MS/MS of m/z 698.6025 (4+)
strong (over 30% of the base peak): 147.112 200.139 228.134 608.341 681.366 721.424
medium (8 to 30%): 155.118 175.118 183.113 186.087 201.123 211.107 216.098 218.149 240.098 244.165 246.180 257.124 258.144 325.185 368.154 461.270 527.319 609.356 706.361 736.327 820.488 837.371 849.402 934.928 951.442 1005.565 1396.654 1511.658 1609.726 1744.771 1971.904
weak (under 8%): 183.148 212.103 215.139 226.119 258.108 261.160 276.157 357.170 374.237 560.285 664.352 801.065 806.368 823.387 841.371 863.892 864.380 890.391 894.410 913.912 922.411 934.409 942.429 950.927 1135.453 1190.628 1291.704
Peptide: NLEQQVNHSQQGHTNANAVLFSQVK - high, 99%
Formula: C118H187N39O40 | Intensity explained: 51% | Backbone bonds with an ion: 12 of 24 | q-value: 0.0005 | Species: Homo sapiens | Order taken from the database: N1-L2, Q4-H13, T14-A16
Assigned peaks: 200.139 is a2, 721.424 is y6, 147.112 is y1, 608.341 is y5, 228.134 is b2, 240.098 is int EQ-H2O, 461.270 is y4, 820.488 is y7, 849.402 is b23³⁺, 246.180 is y2, 1971.904 is b18, 211.107 is b2-NH3, 216.098 is int SQ, 186.087 is int QG, 706.361 is y13-NH3²⁺, 257.124 is int QQ, 1005.565 is y9, 261.160 is int LF, 1291.704 is y12, 258.108 is int EQ, 942.429 is b17-NH3²⁺, 950.927 is b17²⁺, 374.237 is y3, 357.170 is b3

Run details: The biological source of the sample is Homo sapiens. Conditions of this sample: material: cells; extract: streptavidin pull-down of biotinylated proteins. Protein cleavage by trypsin. MS/MS acquired on Q Exactive HF. Where isotope peaks gave a fragment's charge, it was converted to its singly charged m/z.